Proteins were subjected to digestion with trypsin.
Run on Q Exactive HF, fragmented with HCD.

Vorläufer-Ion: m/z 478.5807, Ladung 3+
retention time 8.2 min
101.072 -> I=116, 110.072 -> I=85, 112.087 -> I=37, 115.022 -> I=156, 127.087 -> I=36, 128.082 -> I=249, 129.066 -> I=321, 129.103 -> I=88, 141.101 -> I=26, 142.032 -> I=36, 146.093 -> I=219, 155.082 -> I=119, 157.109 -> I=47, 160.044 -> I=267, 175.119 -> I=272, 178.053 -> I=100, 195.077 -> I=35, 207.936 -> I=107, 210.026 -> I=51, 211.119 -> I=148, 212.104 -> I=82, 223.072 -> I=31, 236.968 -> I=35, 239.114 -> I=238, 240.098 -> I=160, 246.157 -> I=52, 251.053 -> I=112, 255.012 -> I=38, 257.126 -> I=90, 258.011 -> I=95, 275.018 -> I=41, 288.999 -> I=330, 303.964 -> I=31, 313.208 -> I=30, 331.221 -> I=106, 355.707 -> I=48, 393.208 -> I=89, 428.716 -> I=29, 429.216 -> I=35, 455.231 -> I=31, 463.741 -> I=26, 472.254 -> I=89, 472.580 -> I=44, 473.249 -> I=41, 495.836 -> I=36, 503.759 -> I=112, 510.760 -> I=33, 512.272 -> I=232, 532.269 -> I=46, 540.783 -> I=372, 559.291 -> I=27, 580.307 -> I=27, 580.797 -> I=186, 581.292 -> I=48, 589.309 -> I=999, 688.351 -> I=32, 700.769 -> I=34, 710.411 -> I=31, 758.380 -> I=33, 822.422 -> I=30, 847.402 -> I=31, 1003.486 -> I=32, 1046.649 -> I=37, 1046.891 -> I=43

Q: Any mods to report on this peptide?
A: No.

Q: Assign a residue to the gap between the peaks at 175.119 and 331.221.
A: The observed gap, 156.102, agrees with the residue mass of arginine (R), 156.101.

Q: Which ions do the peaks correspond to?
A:
ion	m/z
a1	101.072
H immonium	110.072
R-NH3 immonium	112.087
internal-PG-CO	127.087
internal-PG	155.082
y1-H2O	157.109
y1	175.119
b2-H2O	239.114
b2-NH3	240.098
b2	257.126
y2-H2O	313.208
y2	331.221
y5²⁺	355.707
y10³⁺	393.208
y7-NH3²⁺	455.231
y7²⁺	463.741
prec-H2O³⁺	472.580
y8-NH3²⁺	503.759
y8²⁺	512.272
y9-NH3²⁺	532.269
y9²⁺	540.783
y10-H2O²⁺	580.307
y10-NH3²⁺	580.797
y10²⁺	589.309
y5	710.411
y6-NH3	822.422

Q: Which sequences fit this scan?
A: QQPGPSEHIERR (confidence 0.99)